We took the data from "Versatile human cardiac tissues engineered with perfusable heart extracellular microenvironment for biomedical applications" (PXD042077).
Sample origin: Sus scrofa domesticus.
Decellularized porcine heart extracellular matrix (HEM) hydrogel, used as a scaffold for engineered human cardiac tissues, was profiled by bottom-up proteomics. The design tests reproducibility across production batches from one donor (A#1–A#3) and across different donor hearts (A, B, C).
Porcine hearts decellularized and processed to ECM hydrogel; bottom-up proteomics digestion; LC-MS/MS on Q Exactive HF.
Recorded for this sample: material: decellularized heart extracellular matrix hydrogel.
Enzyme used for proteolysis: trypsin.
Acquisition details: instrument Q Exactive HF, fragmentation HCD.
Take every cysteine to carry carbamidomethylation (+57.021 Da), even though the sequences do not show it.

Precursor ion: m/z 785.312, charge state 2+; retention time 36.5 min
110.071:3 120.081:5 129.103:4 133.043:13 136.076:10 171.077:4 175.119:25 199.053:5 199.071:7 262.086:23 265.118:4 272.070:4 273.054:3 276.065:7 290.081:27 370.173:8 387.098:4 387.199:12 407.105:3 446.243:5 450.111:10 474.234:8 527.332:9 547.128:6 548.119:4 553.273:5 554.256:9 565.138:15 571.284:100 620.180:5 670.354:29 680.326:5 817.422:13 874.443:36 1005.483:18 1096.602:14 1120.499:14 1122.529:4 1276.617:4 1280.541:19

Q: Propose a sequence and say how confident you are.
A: CECDMGFVPSPDR
Conf.: 99%

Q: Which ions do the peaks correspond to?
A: 120.08 [F immonium], 133.04 [a1], 175.12 [y1], 262.09 [a2], 272.07 [b2-H2O], 276.07 [int(CD)], 290.08 [b2], 370.17 [y3-NH3], 387.20 [y3], 407.11 [int(CDM)], 450.11 [b3], 474.23 [y4], 547.13 [b4-H2O], 553.27 [y5-H2O], 554.26 [y5-NH3], 565.14 [b4], 571.28 [y5], 670.35 [y6], 817.42 [y7], 874.44 [y8], 1005.48 [y9], 1280.54 [y11]

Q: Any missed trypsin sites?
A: The peptide contains none.

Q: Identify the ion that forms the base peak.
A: m/z 571.284 is labelled y5, which refers to the last 5 residues (PSPDR), charge 1+.

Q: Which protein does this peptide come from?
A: Fibrillin-1 (A0A8D1RXG4), residues 1441 to 1453; number of other genes with the same peptide: 8.